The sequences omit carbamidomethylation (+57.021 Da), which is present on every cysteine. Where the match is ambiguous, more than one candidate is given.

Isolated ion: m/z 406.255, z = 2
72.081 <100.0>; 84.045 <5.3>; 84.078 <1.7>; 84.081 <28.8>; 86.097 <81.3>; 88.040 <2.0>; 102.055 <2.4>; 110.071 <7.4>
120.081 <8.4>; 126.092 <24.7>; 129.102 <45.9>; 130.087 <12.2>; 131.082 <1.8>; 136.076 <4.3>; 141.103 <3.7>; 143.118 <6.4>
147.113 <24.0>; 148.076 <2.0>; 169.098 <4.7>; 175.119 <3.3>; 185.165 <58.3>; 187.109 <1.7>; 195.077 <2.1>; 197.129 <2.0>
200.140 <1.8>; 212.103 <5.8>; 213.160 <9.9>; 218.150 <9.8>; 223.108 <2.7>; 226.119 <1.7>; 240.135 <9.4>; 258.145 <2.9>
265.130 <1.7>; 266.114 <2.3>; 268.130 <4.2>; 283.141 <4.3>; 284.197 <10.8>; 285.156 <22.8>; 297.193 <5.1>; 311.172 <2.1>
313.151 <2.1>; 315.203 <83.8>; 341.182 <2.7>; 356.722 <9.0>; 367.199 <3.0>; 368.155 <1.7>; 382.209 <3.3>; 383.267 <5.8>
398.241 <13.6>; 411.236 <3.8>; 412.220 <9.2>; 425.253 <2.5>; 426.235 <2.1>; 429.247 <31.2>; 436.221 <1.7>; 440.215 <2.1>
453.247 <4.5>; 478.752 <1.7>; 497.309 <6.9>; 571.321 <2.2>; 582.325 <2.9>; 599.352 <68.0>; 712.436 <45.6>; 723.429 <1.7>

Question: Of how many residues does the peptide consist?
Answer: The peptide has 7 residues.

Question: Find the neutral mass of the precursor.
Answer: Applying (m/z − 1.00728) × 2 yields 810.495 Da.

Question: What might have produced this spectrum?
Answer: VLK(ac)NPAK
Probability correct: 98%

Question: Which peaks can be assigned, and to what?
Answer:
y1	147.113
y2	218.150
y3	315.203
y4	429.247
y5	599.352
y6	712.436
y6²⁺	356.722
b2	213.160
b3	383.267
b4	497.309
y1-H2O	129.102
y1-NH3	130.087
y2-H2O	200.140
y3-H2O	297.193
y4-H2O	411.236
y4-NH3	412.220
y5-NH3	582.325
a2	185.165
PA-CO internal	141.103
PA internal	169.098
NP internal	212.103
NPA internal	283.141
LK(ac) internal	284.197
K(ac)N internal	285.156
K(ac)NP internal	382.209
LK(ac)N internal	398.241
K(ac)NPA internal	453.247
V immonium	72.081
K-NH3 immonium	84.081
L/I immonium	86.097
K(ac)-NH3 immonium	126.092
K(ac) immonium	143.118

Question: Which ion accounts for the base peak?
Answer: The peak at m/z 72.081 comes from V immonium, that is, the immonium ion of valine.